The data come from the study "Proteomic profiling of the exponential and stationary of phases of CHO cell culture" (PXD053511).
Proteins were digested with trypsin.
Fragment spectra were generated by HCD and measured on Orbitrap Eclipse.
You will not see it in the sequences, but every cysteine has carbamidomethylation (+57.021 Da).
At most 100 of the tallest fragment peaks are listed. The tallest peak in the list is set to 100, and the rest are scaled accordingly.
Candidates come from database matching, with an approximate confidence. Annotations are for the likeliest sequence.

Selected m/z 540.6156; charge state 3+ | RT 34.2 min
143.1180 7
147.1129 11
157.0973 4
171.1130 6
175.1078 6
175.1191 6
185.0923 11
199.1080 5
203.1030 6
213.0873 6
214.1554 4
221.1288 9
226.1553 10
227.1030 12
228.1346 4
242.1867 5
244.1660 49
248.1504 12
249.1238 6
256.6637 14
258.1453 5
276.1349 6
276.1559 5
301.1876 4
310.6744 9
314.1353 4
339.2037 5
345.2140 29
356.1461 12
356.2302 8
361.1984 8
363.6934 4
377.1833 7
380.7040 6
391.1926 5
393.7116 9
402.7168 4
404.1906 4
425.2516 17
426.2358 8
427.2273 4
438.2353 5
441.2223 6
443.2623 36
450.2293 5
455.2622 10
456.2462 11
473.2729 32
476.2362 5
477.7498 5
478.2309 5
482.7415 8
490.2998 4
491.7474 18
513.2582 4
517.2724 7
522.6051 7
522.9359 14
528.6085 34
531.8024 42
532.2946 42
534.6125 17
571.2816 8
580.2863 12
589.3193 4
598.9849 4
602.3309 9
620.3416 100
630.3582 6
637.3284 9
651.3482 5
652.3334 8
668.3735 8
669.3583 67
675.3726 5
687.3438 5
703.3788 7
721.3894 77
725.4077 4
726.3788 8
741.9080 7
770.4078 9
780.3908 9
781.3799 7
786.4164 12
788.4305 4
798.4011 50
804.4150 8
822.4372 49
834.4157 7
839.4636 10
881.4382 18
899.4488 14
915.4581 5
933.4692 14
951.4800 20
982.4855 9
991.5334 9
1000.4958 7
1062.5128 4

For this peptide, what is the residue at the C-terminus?
Lysine (K)

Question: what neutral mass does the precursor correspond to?
1618.825 Da. Working: subtract the proton mass 1.00728 from the m/z, then multiply by 3.

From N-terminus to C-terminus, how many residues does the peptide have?
A total of 14 residues.

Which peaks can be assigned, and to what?
y5 = 620.3416; y6 = 721.3894; b6 = 669.3583; b7 = 798.4011; y2 = 244.1660; y7 = 822.4372; b4 = 443.2623; y4 = 473.2729; y3 = 345.2140; y8 = 951.4800; b9-H2O^2 = 491.7474; b8-H2O = 881.4382; precursor-H2O^3 = 534.6125; b4-H2O = 425.2516; y8-H2O = 933.4692; b8 = 899.4488; PE internal = 227.1030; PEE internal = 356.1461; y10-H2O^2 = 580.2863; y1 = 147.1129; y4-NH3 = 456.2462; SP internal = 185.0923; y4-H2O = 455.2622; y2-H2O = 226.1553; b9-H2O = 982.4855; b7-H2O = 780.3908; a7 = 770.4078; TF-CO internal = 221.1288; y5^2 = 310.6744; y5-H2O = 602.3309; b6-NH3 = 652.3334; b4-NH3 = 426.2358; y6^2 = 361.1984; b3 = 356.2302; b9 = 1000.4958; TFQ internal = 377.1833; b7-NH3 = 781.3799; y6-H2O = 703.3788; TT internal = 203.1030; TF internal = 249.1238; FQ internal = 276.1349; b8-H2O^2 = 441.2223; TT-CO internal = 175.1078; TP-CO internal = 171.1130; b2 = 242.1867; b8^2 = 450.2293; b6-H2O = 651.3482; TP internal = 199.1080; b3-NH3 = 339.2037; TTFQ internal = 478.2309; b7-NH3^2 = 391.1926; SPE internal = 314.1353; y4-H2O^2 = 228.1346; y9-H2O = 1062.5128; SP-CO internal = 157.0973; y7-H2O^2 = 402.7168

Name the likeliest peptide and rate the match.
KLNSPEETTFQTPK (near certain, 99%)
Likely interfering peptide: QLLHLAEEK/2 at m/z 540.81, with y2 = 276.1559; y4 = 476.2362; y5 = 589.3193; y6 = 726.3788; y7 = 839.4636